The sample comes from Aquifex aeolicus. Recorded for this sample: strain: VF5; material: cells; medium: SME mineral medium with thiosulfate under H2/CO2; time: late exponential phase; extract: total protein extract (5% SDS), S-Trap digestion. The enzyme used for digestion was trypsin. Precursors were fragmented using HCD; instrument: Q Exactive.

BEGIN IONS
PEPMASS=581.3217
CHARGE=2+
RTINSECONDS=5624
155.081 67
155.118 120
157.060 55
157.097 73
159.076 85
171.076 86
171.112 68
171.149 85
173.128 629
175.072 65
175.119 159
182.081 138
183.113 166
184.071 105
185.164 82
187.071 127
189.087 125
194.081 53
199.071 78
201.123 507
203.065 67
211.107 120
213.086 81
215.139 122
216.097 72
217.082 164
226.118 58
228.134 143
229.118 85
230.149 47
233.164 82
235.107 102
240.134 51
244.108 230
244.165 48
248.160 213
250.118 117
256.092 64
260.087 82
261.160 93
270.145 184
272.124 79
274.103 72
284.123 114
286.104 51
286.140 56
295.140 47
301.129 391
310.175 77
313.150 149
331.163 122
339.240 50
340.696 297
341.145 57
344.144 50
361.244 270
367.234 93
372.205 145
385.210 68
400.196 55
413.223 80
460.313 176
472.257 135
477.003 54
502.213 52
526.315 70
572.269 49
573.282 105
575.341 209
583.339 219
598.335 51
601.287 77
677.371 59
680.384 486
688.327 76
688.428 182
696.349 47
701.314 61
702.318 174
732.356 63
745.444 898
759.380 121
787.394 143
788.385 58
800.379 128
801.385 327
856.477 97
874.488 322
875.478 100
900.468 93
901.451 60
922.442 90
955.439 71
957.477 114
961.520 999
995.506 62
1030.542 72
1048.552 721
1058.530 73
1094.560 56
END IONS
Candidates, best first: {"LSSEGLDVLTK": "very high"}
Chemical formula: C50H88N12O19
Mass error: -0.0 ppm
Share of listed intensity explained: 49%
Backbone bonds with an ion: 9 of 10
Protein: Uncharacterized protein aq_805 (aq_805, O66989)
Protein positions: 89-99
Taxon: Aquifex aeolicus
Peptide ends: one end was not made by the enzyme
Residues whose order the peaks leave open: T10-K11
Peak labels: 961.520 -> y9, 745.444 -> y7, 1048.552 -> y10, 173.128 -> a2, 201.123 -> b2, 874.488 -> y8, 361.244 -> y3, 248.160 -> y2, 575.341 -> y5, 270.145 -> b3-H2O, 688.428 -> y6, 460.313 -> y4, 183.113 -> b2-H2O, 217.082 -> internal SE, 472.257 -> y9-H2O^2, 187.071 -> internal EG, 189.087 -> internal SE-CO, 215.139 -> internal LT, 856.477 -> y8-H2O, 229.118 -> internal LD, 159.076 -> internal EG-CO, 199.071 -> internal SE-H2O, 274.103 -> internal SEG, 1030.542 -> y10-H2O, 171.112 -> internal GL, 385.210 -> internal GLDV, 175.072 -> internal SS, 256.092 -> internal SEG-H2O, 286.140 -> internal GLD, 157.060 -> internal SS-H2O, 230.149 -> y2-H2O